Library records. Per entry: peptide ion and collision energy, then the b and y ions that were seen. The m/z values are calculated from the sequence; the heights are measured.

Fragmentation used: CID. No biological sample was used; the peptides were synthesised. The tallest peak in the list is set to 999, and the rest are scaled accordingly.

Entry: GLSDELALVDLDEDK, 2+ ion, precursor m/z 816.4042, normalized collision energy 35
262.140	20	y(2)
373.172	40	b(4)
391.182	30	y(3)
502.214	50	b(5)
506.209	170	y(4)
615.298	120	b(6)
619.293	120	y(5)
686.336	270	b(7)
687.835	50	y(12)^2
731.351	40	y(13)^2
734.320	999	y(6)
787.893	30	y(14)^2
799.420	420	b(8)
833.389	709	y(7)
898.488	539	b(9)
946.473	599	y(8)
1013.515	80	b(10)
1017.510	559	y(9)
1126.599	150	b(11)
1130.594	200	y(10)
1241.626	70	b(12)
1259.637	40	y(11)
1370.669	40	b(13)
1374.663	30	y(12)
1461.696	40	y(13)
1485.696	30	b(14)

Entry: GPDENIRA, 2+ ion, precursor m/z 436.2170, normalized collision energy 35
155.081	220	b(2)
246.156	699	y(2)
270.108	480	b(3)
359.240	599	y(3)
391.693	679	b(7)^2
399.151	400	b(4)
407.706	719	y(7)^2
473.283	929	y(4)
513.194	110	b(5)
602.326	589	y(5)
626.278	140	b(6)
717.353	999	y(6)
782.379	10	b(7)

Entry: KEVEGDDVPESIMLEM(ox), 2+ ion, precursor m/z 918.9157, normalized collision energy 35
295.096	30	y(2)
357.213	10	b(3)
408.180	50	y(3)
486.256	20	b(4)
539.220	140	y(4)
652.304	20	y(5)
658.304	30	b(6)
715.329	40	b(13)^2
739.336	40	y(6)
771.871	40	b(14)^2
773.331	70	b(7)
836.393	200	b(15)^2
868.379	20	y(7)
872.400	999	b(8)
965.432	959	y(8)
969.452	20	b(9)
1064.500	40	y(9)
1098.495	70	b(10)
1179.527	10	y(10)
1185.527	40	b(11)
1294.554	20	y(11)
1298.611	260	b(12)
1351.576	30	y(12)
1429.651	130	b(13)
1480.618	20	y(13)
1542.736	140	b(14)
1671.778	50	b(15)

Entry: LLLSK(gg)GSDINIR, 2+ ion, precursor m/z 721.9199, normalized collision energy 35
227.175	70	b(2)
288.203	50	y(2)
340.259	60	b(3)
387.709	20	y(7)^2
402.246	180	y(3)
427.292	40	b(4)
508.778	160	y(8)^2
515.330	340	y(4)
521.301	30	b(9)^2
552.294	460	y(9)^2
578.322	10	b(10)^2
608.836	999	y(10)^2
630.357	130	y(5)
634.864	30	b(11)^2
665.378	200	y(11)^2
669.429	320	b(5)
717.389	10	y(6)
774.410	929	y(7)
813.483	60	b(7)
928.510	130	b(8)
1016.548	190	y(8)
1041.594	110	b(9)
1103.580	280	y(9)
1155.637	30	b(10)
1216.664	80	y(10)
1268.721	80	b(11)